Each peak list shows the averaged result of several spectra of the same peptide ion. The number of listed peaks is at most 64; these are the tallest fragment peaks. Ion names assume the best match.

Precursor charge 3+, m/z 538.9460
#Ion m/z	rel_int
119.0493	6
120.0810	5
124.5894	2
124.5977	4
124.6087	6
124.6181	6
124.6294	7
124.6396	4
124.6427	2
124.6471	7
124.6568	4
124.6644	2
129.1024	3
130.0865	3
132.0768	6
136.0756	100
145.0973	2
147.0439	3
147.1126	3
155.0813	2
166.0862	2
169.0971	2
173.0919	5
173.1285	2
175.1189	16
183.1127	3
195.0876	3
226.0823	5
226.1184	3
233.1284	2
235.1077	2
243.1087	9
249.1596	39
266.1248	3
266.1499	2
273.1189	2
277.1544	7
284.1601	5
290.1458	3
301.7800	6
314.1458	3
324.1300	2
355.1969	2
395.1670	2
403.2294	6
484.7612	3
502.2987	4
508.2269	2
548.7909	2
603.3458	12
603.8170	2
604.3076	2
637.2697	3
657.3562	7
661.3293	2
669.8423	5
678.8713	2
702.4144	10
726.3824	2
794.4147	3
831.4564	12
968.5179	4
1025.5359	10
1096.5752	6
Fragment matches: 175.1189 y1 +R | 290.1458 y2 +D | 403.2294 y3 +I | 502.2987 y4 +V | 603.3458 y5 +T | 702.4144 y6 +V | 831.4564 y7 +E | 968.5179 y8 +H | 484.7612 y8^2+ | 1025.5359 y9 +G | 1096.5752 y10 +A | 548.7909 y10^2+ | 669.8423 y12^2+ +NQ | 726.3824 y13^2+ +L | 277.1544 b2 +YL | 273.1189 y2-NH3 | 603.8170 y11-H2O^2+ | 604.3076 y11-NH3^2+ | 661.3293 y12-NH3^2+ | 249.1596 a2 | 195.0876 int GH | 243.1087 int NQ | 266.1248 int AGH | 314.1458 int NQA | 324.1300 int GHE | 395.1670 int AGHE | 136.0756 immonium Y
Sequences that fit:
  YLNQAGHEVTVIDR	0.99
Modifications: none | Formula: C70H111N21O23 | Matched intensity: 67% | Cleavages seen: 12 of 13 | Protein: D-amino acid dehydrogenase (dadA, P0A6J5) | Position in protein: 18-31 | Protein's organism: Escherichia coli | Residues whose order the peaks leave open: N3-Q4

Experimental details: The specimen is from Escherichia coli. Fragmentation | HCD.